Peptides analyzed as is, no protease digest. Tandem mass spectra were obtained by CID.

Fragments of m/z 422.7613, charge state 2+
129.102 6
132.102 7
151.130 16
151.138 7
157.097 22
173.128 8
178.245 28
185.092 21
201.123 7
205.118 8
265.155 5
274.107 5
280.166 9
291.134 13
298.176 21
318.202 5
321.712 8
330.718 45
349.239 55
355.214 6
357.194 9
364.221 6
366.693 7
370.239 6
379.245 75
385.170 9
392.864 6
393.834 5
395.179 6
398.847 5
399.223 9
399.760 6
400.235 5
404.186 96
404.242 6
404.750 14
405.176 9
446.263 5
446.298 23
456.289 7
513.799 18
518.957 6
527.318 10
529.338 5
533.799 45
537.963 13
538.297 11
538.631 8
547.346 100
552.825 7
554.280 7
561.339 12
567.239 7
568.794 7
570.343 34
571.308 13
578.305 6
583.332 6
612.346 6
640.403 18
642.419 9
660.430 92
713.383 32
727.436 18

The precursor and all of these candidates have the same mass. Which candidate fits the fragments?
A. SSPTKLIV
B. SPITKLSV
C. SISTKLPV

B

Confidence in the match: 99%
Annotated peaks: 157.097 -> a2+, 173.128 -> int(LS-CO), 185.092 -> b2+, 201.123 -> int(LS), 205.118 -> y2+, 280.166 -> b3-H2O+, 298.176 -> b3+, 318.202 -> y3+, 321.712 -> y6-H2O++, 330.718 -> y6++, 355.214 -> b7-H2O++, 364.221 -> b7++, 370.239 -> y7-H2O++, 379.245 -> y7++, 399.223 -> b4+, 446.298 -> y4+, 527.318 -> b5+, 529.338 -> y5-H2O+, 547.346 -> y5+, 640.403 -> b6+, 642.419 -> y6-H2O+, 660.430 -> y6+, 727.436 -> b7+